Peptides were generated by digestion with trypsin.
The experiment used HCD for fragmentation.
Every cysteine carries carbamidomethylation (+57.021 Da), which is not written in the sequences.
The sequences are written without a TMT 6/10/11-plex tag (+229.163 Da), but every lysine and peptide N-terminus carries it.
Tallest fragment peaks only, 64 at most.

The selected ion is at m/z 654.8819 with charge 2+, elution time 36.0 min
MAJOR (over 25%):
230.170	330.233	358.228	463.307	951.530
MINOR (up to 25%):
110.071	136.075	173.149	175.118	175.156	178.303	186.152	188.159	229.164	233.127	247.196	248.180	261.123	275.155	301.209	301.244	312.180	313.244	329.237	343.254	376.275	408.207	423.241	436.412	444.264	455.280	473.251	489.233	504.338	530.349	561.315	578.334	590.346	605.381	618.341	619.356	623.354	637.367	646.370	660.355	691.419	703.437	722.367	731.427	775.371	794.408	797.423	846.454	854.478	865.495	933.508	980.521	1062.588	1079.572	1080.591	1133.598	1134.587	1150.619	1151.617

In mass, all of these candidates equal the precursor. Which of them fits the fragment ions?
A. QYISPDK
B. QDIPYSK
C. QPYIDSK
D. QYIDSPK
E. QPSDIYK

Answer: C

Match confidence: 0.99
Assignments:
136.075,Y immonium
230.170,cleaved tag
233.127,internal PY-CO
261.123,internal PY
330.233,a1
358.228,b1
376.275,y1
455.280,b2
463.307,y2
489.233,internal PYID
578.334,y3
590.346,a3
618.341,b3
646.370,p-NH3++
691.419,y4
703.437,a4
731.427,b4
846.454,b5
854.478,y5
951.530,y6